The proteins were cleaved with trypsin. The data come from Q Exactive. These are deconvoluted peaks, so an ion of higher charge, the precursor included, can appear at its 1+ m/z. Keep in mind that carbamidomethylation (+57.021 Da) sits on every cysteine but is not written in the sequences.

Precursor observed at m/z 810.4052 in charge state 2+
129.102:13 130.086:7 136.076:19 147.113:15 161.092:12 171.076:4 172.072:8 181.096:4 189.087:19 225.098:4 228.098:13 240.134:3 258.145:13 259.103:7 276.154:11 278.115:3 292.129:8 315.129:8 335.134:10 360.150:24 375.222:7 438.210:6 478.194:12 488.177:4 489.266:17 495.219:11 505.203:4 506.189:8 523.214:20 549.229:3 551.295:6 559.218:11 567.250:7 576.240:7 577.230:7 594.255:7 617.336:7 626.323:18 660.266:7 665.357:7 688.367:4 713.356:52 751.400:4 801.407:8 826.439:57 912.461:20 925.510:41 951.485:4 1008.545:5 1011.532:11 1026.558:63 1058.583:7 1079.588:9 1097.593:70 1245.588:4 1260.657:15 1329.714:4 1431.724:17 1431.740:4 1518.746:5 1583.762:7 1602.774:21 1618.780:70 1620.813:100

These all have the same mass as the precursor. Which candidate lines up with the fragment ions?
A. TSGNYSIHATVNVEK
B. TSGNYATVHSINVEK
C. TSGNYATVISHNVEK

The answer is C.

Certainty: confident
Fragment annotation: 129.102 y(1)-H2O; 130.086 y(1)-NH3; 136.076 Imm-Y; 147.113 y(1); 161.092 a(2); 171.076 b(2)-H2O; 172.072 int GN; 189.087 b(2); 225.098 int SH; 228.098 b(3)-H2O; 258.145 y(2)-H2O; 259.103 int SGN; 276.154 y(2); 278.115 int NY; 335.134 int GNY; 360.150 b(4); 375.222 y(3); 438.210 int SHNV; 489.266 y(4); 495.219 a(5); 505.203 b(5)-H2O; 506.189 b(5)-NH3; 523.214 b(5); 576.240 b(6)-H2O; 577.230 b(6)-NH3; 594.255 b(6); 626.323 y(5); 713.356 y(6); 801.407 p-H2O++; 826.439 y(7); 925.510 y(8); 1008.545 y(9)-H2O; 1026.558 y(9); 1079.588 y(10)-H2O; 1097.593 y(10); 1245.588 b(12); 1260.657 y(11); 1431.724 y(13); 1518.746 y(14)